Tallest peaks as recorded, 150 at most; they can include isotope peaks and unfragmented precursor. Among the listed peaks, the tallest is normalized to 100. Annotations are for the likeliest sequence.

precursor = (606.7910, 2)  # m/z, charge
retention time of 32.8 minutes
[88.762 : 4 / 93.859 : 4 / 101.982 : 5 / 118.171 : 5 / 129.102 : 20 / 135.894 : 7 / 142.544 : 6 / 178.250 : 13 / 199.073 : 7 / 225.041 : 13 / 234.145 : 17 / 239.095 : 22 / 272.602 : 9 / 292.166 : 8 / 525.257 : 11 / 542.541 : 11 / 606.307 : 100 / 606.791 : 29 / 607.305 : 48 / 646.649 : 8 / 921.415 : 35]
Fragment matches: 234.145 [y2], 921.415 [y9], 525.257 [y10^2], 292.166 [b2], 129.102 [y1-18], 606.791 [precursor^2]
Putative IDs:
- YKGTESSPESK 90%
Calculated monoisotopic mass: 1211.5670 Da
Bonds covered: 3 of 10
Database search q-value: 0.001

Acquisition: Recorded for this sample: organism: Saccharomyces cerevisiae. The protein sample was treated with trypsin for digestion. Fragmentation by HCD.